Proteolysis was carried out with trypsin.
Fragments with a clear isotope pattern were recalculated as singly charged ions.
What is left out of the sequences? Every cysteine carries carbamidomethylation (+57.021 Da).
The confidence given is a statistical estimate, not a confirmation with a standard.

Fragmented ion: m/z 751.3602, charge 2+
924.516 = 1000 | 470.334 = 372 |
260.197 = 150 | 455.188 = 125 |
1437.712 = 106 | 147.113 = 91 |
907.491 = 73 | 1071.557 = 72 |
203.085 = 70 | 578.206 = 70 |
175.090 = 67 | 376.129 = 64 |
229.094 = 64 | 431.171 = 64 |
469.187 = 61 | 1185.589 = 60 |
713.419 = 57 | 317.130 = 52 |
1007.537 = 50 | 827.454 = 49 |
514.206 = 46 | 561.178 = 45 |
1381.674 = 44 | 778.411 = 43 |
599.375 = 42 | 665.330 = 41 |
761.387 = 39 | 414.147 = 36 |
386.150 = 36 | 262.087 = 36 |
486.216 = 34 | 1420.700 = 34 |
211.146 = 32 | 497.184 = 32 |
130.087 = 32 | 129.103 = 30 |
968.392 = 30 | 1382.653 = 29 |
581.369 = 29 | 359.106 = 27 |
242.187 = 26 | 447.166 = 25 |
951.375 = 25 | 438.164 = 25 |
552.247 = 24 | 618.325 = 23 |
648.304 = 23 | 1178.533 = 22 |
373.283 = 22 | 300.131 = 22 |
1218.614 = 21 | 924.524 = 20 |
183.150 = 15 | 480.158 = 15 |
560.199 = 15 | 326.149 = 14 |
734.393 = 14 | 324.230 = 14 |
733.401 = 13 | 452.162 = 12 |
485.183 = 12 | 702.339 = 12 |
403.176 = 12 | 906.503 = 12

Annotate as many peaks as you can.
129.103 -> y1-H2O | 130.087 -> y1-NH3 | 147.113 -> y1 | 175.090 -> a2 | 183.150 -> internal PI-CO | 203.085 -> b2 | 211.146 -> internal PI | 229.094 -> internal NN | 242.187 -> y2-H2O | 260.197 -> y2 | 262.087 -> internal NM(ox) | 300.131 -> internal ANN | 317.130 -> b3 | 324.230 -> internal PIL | 326.149 -> internal PNN | 373.283 -> y3 | 376.129 -> internal NNM(ox) | 403.176 -> a4 | 414.147 -> b4-NH3 | 431.171 -> b4 | 447.166 -> internal ANNM(ox) | 455.188 -> internal PNNE | 470.334 -> y4 | 514.206 -> b5-CH4SO | 560.199 -> b5-H2O | 561.178 -> b5-NH3 | 578.206 -> b5 | 581.369 -> y5-H2O | 599.375 -> y5 | 665.330 -> internal PNNEPI | 713.419 -> y6 | 827.454 -> y7 | 906.503 -> y8-H2O | 907.491 -> y8-NH3 | 924.516 -> y8 | 968.392 -> b9-CH4SO | 1071.557 -> y9 | 1178.533 -> b11-CH4SO | 1185.589 -> y10

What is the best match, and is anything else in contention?
* MANNM(ox)PNNEPILK	99%